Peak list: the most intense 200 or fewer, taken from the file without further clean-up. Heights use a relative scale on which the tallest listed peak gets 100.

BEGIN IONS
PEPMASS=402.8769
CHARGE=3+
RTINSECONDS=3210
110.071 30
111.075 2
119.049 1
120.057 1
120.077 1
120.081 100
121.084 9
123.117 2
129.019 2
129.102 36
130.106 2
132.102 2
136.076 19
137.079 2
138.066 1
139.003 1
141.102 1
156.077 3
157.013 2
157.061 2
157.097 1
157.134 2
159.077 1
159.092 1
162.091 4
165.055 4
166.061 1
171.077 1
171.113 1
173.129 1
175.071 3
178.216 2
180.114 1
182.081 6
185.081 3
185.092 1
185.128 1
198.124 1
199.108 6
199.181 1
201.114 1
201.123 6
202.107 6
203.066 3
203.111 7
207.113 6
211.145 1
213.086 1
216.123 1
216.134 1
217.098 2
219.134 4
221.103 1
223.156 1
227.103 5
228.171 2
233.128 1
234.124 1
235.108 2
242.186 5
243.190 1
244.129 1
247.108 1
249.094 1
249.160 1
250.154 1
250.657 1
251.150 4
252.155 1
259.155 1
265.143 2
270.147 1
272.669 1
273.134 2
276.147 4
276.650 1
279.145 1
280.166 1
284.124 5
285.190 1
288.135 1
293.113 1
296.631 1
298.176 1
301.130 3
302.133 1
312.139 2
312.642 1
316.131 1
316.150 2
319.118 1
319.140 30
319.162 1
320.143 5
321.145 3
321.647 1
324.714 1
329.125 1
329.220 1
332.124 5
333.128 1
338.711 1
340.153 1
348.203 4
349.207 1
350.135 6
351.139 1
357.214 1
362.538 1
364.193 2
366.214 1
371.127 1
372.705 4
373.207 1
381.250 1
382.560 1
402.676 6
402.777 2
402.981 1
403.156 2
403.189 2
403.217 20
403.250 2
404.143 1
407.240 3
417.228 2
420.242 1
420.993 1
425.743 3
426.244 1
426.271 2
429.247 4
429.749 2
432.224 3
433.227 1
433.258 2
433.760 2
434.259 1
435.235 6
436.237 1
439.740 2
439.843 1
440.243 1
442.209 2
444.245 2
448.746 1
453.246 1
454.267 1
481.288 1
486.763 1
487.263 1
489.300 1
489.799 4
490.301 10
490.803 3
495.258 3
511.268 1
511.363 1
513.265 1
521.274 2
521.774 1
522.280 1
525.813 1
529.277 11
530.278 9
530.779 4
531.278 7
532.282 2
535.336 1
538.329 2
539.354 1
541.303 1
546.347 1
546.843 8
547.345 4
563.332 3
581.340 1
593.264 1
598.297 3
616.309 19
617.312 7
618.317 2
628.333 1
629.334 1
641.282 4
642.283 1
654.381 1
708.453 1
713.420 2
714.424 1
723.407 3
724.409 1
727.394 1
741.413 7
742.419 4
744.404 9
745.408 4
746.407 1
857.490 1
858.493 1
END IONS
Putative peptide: FSDLKSPLHY
Certainty: very strong
Calculated monoisotopic mass: 1205.6081 Da | Mass error: +0.7 ppm | Intensity explained: 53% | Backbone bonds with an ion: 8 of 9 | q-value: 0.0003 | Protein match: Type 2 lactosamine alpha-2,3-sialyltransferase (ST3GAL6, Q9Y274) | Location: 283-292 | Species: Homo sapiens | Order not fixed by the main ion series: F1-S2
Assignments: 110.071 [Imm-H]; 111.075 [Imm-H iso1]; 120.081 [Imm-F]; 121.084 [Imm-F iso1]; 136.076 [Imm-Y]; 137.079 [Imm-Y iso1]; 157.097 [internal-SP-CO]; 175.071 [internal-SD-CO]; 182.081 [y1]; 185.092 [internal-SP]; 198.124 [internal-KS-H2O]; 203.066 [internal-SD]; 207.113 [a2]; 211.145 [internal-PL]; 216.134 [internal-KS]; 217.098 [b2-H2O]; 223.156 [internal-LH-CO]; 235.108 [b2]; 242.186 [internal-LK]; 243.190 [internal-LK iso1]; 251.150 [internal-LH]; 252.155 [internal-LH iso1]; 265.143 [y4^2+]; 280.166 [internal-SPL-H2O]; 298.176 [internal-SPL]; 301.130 [y2-H2O]; 302.133 [y2-H2O iso1]; 316.150 [internal-SDL]; 319.140 [y2]; 320.143 [y2 iso1]; 329.220 [internal-LKS]; 332.124 [b3-H2O]; 333.128 [b3-H2O iso1]; 348.203 [internal-PLH]; 349.207 [internal-PLH iso1]; 350.135 [b3]; 351.139 [b3 iso1]; 357.214 [internal-DLK]; 364.193 [y6-NH3^2+]; 372.705 [y6^2+]; 373.207 [y6^2+ iso1]; 420.242 [y7-H2O^2+]; 426.271 [internal-LKSP]; 429.247 [y7^2+]; 429.749 [y7^2+ iso1]; 432.224 [y3]; 433.227 [y3 iso1]; 435.235 [internal-SPLH]; 436.237 [internal-SPLH iso1]; 444.245 [internal-SDLK]; 486.763 [y8^2+]; 487.263 [y8^2+ iso1]; 511.268 [y4-H2O]; 521.274 [y9-H2O^2+]; 521.774 [y9-H2O^2+ iso1]; 522.280 [y9-H2O^2+ iso2]; 529.277 [y4]; 598.297 [y5-H2O]; 616.309 [y5]; 617.312 [y5 iso1]; 618.317 [y5 iso2]; 744.404 [y6]; 745.408 [y6 iso1]; 746.407 [y6 iso2]; 857.490 [y7]; 858.493 [y7 iso1]

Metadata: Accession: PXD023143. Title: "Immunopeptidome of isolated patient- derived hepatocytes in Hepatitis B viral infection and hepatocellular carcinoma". This sample is of Homo sapiens origin. Sample conditions: extract: HLA-I bound peptides (immunoprecipitation). Note that the peptides were measured with no protease digestion. Instrument = Orbitrap Fusion Lumos; fragmentation = HCD.